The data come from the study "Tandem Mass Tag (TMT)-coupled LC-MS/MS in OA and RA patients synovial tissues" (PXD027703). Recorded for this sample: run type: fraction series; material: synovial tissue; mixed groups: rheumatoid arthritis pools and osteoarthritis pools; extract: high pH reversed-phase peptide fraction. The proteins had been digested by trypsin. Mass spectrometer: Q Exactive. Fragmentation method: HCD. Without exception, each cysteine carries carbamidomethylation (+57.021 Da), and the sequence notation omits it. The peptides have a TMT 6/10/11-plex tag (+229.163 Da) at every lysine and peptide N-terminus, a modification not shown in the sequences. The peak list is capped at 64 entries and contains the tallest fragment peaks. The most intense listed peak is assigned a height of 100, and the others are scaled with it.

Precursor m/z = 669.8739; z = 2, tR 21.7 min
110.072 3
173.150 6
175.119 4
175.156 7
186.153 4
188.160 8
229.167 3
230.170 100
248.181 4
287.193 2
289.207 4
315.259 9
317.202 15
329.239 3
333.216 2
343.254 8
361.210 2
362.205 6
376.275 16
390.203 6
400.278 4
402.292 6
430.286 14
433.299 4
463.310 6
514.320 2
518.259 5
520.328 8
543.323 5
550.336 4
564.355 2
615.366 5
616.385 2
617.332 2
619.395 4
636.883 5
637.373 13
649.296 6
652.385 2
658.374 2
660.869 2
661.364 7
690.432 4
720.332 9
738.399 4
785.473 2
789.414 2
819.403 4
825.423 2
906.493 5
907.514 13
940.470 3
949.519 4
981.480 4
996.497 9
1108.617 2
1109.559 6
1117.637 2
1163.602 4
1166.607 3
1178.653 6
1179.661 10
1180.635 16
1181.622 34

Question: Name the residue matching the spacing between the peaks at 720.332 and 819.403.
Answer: The step is 99.071; valine (V) has residue mass 99.068 and matches it.

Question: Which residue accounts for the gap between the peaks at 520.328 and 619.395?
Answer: With a residue mass of 99.068, valine (V) matches the gap of 99.067.

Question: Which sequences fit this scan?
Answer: CAGMAVSGK (highly likely)

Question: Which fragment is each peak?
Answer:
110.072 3 ?
173.150 6 ?
175.119 4 ?
175.156 7 ?
186.153 4 ?
188.160 8 ?
229.167 3 ?
230.170 100 whole tag
248.181 4 ?
287.193 2 ?
289.207 4 ?
315.259 9 ?
317.202 15 ?
329.239 3 ?
333.216 2 ?
343.254 8 ?
361.210 2 ?
362.205 6 a1
376.275 16 y1
390.203 6 b1
400.278 4 ?
402.292 6 ?
430.286 14 ?
433.299 4 y2
463.310 6 ?
514.320 2 ?
518.259 5 b3
520.328 8 y3
543.323 5 ?
550.336 4 ?
564.355 2 ?
615.366 5 ?
616.385 2 ?
617.332 2 ?
619.395 4 y4
636.883 5 ?
637.373 13 ?
649.296 6 b4
652.385 2 ?
658.374 2 ?
660.869 2 parent-H2O^2
661.364 7 ?
690.432 4 y5
720.332 9 b5
738.399 4 ?
785.473 2 ?
789.414 2 ?
819.403 4 b6
825.423 2 ?
906.493 5 ?
907.514 13 ?
940.470 3 ?
949.519 4 y8
981.480 4 ?
996.497 9 ?
1108.617 2 ?
1109.559 6 ?
1117.637 2 ?
1163.602 4 ?
1166.607 3 ?
1178.653 6 ?
1179.661 10 ?
1180.635 16 ?
1181.622 34 ?